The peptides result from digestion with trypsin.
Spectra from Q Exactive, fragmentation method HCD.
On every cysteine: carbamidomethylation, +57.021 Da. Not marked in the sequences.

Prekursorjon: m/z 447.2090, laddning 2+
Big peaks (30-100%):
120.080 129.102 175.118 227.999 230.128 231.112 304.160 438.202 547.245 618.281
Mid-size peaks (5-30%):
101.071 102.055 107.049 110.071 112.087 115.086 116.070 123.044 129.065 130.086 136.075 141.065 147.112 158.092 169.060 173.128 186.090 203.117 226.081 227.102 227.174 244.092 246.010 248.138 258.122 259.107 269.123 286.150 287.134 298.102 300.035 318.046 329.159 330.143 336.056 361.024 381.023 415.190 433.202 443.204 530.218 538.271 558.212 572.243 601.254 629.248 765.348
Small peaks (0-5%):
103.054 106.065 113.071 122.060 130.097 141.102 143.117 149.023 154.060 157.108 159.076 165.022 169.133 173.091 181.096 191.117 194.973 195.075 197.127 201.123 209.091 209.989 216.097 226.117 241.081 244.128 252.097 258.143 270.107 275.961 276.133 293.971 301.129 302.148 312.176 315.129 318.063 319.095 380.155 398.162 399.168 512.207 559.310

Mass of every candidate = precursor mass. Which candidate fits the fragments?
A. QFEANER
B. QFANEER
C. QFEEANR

B, namely QFANEER.

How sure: 99%
Annotation:
a1	101.07
imm(E)	102.06
imm(R-NH3)	112.09
imm(F)	120.08
y1-H2O	157.11
y1-NH3	158.09
y1	175.12
int(NE-CO)	216.10
int(NE-H2O)	226.08
int(NE)	244.09
a2	248.14
b2-H2O	258.12
b2-NH3	259.11
b2	276.13
y2-H2O	286.15
y2-NH3	287.13
y5-NH3^2+	301.13
y2	304.16
int(ANE)	315.13
b3-H2O	329.16
b3-NH3	330.14
y3-H2O	415.19
y3	433.20
precursor-H2O^2+	438.20
b4-H2O	443.20
y4-NH3	530.22
y4	547.25
b5-H2O	572.24
y5-NH3	601.25
y5	618.28
y6	765.35